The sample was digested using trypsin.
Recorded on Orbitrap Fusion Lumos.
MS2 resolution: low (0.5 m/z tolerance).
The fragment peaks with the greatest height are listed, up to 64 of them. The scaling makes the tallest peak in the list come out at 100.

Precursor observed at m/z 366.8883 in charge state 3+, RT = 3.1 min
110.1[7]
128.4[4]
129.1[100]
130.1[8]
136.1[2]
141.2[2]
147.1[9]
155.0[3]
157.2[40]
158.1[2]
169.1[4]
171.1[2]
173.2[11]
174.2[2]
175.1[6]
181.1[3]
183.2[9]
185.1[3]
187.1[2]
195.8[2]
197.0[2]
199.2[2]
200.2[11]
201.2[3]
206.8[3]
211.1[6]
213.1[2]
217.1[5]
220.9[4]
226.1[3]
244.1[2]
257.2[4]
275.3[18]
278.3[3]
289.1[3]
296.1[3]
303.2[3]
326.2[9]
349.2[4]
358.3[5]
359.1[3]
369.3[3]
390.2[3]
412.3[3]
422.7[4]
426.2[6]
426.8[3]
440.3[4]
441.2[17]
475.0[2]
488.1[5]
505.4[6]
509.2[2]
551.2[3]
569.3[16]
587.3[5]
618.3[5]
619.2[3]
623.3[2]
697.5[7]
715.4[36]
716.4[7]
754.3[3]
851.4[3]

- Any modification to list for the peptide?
  No, there is none to report.

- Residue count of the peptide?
  10 residues in total.

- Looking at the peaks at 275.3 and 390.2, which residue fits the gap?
  The separation is 114.9, consistent with aspartate (D) at residue mass 115.0.

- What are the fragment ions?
  y1-H2O: 129.1
y1: 147.1
a2: 157.2
b2: 185.1
y2-H2O: 257.2
y2: 275.3
y6²⁺: 358.3
y3: 390.2
y5: 618.3
y5 isotope: 619.2
y6: 715.4
y6 isotope: 716.4

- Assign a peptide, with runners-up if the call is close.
  ALAKPLDDKK
ID confidence: confident
Alternatives: none

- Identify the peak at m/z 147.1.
  The annotation at m/z 147.1 is y1, which stands for the last residue (K), charge 1+.